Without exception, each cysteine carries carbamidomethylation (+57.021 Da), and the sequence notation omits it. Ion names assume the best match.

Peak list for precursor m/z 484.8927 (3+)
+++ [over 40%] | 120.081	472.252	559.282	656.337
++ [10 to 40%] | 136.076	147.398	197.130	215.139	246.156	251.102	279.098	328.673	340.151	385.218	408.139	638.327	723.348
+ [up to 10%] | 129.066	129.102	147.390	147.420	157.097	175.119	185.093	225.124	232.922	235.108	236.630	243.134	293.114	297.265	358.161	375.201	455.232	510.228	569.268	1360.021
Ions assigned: 472.252 (y4+) | 656.337 (y6+) | 120.081 (imm. F) | 559.282 (y5+) | 251.102 (internal-DY-CO) | 136.076 (imm. Y) | 638.327 (y6-H2O+) | 215.139 (a2+) | 408.139 (internal-DYE) | 246.156 (y2+) | 328.673 (y6++) | 279.098 (internal-DY) | 340.151 (b3-H2O+) | 243.134 (b2+) | 293.114 (internal-YE) | 236.630 (y4++) | 185.093 (internal-PS) | 175.119 (y1+) | 375.201 (y3+) | 225.124 (b2-H2O+) | 157.097 (internal-PS-CO) | 358.161 (b3+)
Candidate: EIDYEFPSPEAR
ID confidence: 99%
Calculated mass: 1451.6569 Da; Error: -0.4 ppm; Explained intensity: 76%; Cleavages seen: 8 of 11; Taxon: Trichoplusia ni; Stretches of unproven order: E1-I2, Y4-F6

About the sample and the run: Species in the dataset: Spodoptera frugiperda and Trichoplusia ni. The sample: strain: High Five; material: cells; extract: tryptic peptides, high pH reversed-phase prefractionated; method: MaxQuant Andromeda peak list, HCD FTMS. Enzyme used for proteolysis: trypsin. Fragment m/z values are singly charged equivalents where a charge could be assigned, and as recorded otherwise.